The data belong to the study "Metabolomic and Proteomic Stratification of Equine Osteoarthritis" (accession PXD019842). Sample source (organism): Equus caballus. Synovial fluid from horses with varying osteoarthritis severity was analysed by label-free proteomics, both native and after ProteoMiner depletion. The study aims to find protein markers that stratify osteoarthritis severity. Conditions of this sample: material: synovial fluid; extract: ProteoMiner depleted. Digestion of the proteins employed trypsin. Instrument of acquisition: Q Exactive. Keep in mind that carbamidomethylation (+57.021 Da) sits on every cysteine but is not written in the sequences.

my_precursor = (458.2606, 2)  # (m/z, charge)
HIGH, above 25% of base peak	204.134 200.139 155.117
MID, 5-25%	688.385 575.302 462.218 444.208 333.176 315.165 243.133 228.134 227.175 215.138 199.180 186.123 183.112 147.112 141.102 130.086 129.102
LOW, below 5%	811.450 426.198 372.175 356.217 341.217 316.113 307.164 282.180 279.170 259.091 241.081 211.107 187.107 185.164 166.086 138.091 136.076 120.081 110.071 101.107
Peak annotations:
147.112,y_1
204.134,y_2
333.176,y_3
462.218,y_4
575.302,y_5
688.385,y_6
228.134,b_2
341.217,b_3
129.102,y_1-H2O
130.086,y_1-NH3
186.123,y_2-H2O
187.107,y_2-NH3
315.165,y_3-H2O
444.208,y_4-H2O
211.107,b_2-NH3
200.139,a_2
199.180,int(II-CO)
215.138,int(LE-CO)
227.175,int(II)
241.081,int(EE-H2O)
243.133,int(LE)
259.091,int(EE)
316.113,int(EEG)
356.217,int(ILE)
372.175,int(LEE)
101.107,imm K
Call: NIILEEGK
How sure: 99%
Molecular formula: C40H70N10O14; Theoretical neutral mass: 914.5073 Da; Mass error: -0.7 ppm; Intensity explained: 79%; Cleavages seen: 6 of 7; Protein: Cofilin 1 (CFL1, F7DXG8); Protein positions: 76-83; Organism: Equus caballus; Order taken from the database: N1-I2